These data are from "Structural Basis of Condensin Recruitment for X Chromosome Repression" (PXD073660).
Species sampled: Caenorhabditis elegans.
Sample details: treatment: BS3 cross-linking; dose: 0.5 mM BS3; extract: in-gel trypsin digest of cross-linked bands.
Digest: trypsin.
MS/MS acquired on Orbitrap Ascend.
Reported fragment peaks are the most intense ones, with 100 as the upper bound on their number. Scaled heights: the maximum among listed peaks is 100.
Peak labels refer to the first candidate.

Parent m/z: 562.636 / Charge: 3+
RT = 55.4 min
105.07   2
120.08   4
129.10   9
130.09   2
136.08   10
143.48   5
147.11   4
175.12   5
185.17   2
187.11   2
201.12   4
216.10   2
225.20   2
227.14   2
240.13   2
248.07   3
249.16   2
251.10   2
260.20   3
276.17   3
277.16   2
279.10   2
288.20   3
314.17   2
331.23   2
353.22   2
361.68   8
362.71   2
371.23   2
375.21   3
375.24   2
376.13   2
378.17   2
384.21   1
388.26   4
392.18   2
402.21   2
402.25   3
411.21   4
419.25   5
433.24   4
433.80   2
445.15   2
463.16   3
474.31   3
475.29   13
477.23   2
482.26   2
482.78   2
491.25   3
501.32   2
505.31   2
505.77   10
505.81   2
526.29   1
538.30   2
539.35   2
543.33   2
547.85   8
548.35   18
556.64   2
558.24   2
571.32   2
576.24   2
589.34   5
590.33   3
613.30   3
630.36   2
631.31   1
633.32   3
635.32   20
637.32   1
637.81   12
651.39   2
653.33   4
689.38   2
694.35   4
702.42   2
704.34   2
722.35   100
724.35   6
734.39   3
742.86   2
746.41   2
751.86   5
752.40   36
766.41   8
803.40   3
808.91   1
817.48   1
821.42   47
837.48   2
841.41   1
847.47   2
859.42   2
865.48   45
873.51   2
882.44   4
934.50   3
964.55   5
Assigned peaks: 147.11 (y1 +K) | 260.20 (y2 +L) | 331.23 (y3 +A) | 388.26 (y4 +G) | 475.29 (y5 +S) | 635.32 (y6 +C[+57.0215]) | 722.35 (y7 +S) | 361.68 (y7(2+)) | 821.42 (y8 +V) | 411.21 (y8(2+)) | 934.50 (y9 +L) | 276.17 (b2 +FK) | 375.24 (b3 +V) | 474.31 (b4 +V) | 589.34 (b5 +D) | 752.40 (b6 +Y) | 865.48 (b7 +L) | 433.24 (b7(2+)) | 964.55 (b8 +V) | 482.78 (b8(2+)) | 526.29 (b9(2+) +S) | 129.10 (y1-H2O) | 130.09 (y1-NH3) | 371.23 (y4-NH3) | 704.34 (y7-H2O) | 803.40 (y8-H2O) | 402.21 (y8-H2O(2+)) | 571.32 (b5-H2O) | 734.39 (b6-H2O) | 847.47 (b7-H2O) | 837.48 (a7) | 556.64 (precursor-H2O(3+)) | 187.11 (internal-VS) | 216.10 (internal-SGA) | 248.07 (internal-SC[+57.0215]) | 249.16 (internal-YL-CO) | 251.10 (internal-DY-CO) | 277.16 (internal-YL) | 279.10 (internal-DY) | 314.17 (internal-VVD) | 376.13 (internal-C[+57.0215]SGA) | 378.17 (internal-VDY) | 392.18 (internal-DYL) | 477.23 (internal-VVDY) | 491.25 (internal-VDYL) | 120.08 (immonium F) | 136.08 (immonium Y)
Peptide: FKVVDYLVSC[+57.0215]SGALK
Confidence in the match: near certain, 99%
Theoretical neutral mass: 1684.8858 Da
Intensity explained: 68%
Cleavages seen: 13 of 14
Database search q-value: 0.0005
Neutral mass: 1684.886 Da
Residues the ladder does not order: F1-K2